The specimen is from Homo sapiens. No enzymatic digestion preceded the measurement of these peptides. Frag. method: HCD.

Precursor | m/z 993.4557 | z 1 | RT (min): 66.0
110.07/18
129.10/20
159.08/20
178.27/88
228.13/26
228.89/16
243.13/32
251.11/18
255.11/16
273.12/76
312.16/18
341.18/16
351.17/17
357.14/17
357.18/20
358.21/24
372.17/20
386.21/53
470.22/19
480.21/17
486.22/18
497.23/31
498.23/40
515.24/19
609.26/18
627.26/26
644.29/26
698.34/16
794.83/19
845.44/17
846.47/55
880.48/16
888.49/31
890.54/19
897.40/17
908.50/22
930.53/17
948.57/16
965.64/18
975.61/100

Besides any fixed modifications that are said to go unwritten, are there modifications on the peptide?
None to report.

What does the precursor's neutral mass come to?
Applying (m/z − 1.00728) × 1 yields 992.448 Da.

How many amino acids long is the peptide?
9 amino acid residues.

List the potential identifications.
  SANLEEVTM	0.99

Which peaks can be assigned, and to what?
251.11,y2 +TM
159.08,b2 +SA
273.12,b3 +N
386.21,b4 +L
515.24,b5 +E
644.29,b6 +E
497.23,b5-H2O
498.23,b5-NH3
627.26,b6-NH3
358.21,a4
372.17,internal LEE
486.22,internal NLEE